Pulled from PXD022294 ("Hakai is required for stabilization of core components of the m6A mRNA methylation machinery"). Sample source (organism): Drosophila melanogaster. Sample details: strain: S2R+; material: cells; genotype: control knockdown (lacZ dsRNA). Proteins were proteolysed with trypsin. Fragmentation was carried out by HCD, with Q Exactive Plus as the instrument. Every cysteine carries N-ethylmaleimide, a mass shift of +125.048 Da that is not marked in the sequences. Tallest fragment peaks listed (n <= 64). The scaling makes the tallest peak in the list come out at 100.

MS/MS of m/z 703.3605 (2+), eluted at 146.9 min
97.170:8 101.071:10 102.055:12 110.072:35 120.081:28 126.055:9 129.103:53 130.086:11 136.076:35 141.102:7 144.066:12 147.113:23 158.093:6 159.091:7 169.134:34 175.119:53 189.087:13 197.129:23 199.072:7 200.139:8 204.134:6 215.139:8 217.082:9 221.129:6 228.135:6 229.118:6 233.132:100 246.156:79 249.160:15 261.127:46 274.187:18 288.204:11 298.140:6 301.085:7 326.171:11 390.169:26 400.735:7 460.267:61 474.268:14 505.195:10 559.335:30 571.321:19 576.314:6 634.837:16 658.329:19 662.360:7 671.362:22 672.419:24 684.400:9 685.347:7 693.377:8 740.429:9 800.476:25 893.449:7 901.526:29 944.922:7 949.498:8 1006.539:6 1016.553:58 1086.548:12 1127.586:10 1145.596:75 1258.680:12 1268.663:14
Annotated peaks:
y(1) 175.119
y(2) 274.187
y(3) 460.267
y(4) 559.335
y(5) 672.419
y(6) 800.476
y(7) 901.526
y(8) 1016.553
y(9) 1145.596
y(10) 1258.680
b(2) 261.127
b(3) 390.169
b(4) 505.195
y(1)-NH3 158.093
y(9)-H2O 1127.586
b(2)-CH4SO 197.129
b(3)-CH4SO 326.171
a(2) 233.132
parent-CH4SO 2+ 671.362
int(DT-CO) 189.087
int(DT-H2O) 199.072
int(DT) 217.082
immonium Q 101.071
immonium E 102.055
immonium W 159.091
Potential peptides:
* M(+15.99)LEDTQLVWVR	99%
Modified residues: oxidation on M1
Error: -0.5 ppm
Share of listed intensity explained: 54%
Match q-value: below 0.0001
Source protein: Myosin heavy chain 95F (jar, Q01989)
Precursor neutral mass: 1404.706 Da
Residues the ladder does not order: none